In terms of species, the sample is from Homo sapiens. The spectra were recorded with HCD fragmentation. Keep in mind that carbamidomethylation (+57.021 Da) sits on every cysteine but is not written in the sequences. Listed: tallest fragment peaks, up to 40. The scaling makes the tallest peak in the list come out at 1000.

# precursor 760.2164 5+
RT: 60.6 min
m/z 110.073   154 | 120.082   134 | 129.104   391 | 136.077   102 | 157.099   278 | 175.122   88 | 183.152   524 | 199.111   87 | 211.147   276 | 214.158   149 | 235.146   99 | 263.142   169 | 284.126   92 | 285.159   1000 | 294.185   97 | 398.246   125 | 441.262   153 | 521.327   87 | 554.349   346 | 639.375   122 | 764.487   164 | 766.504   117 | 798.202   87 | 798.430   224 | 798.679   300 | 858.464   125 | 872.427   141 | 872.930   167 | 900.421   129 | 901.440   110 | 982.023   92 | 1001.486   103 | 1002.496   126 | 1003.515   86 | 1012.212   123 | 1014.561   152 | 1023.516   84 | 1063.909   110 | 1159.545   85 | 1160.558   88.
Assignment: no peptide assigned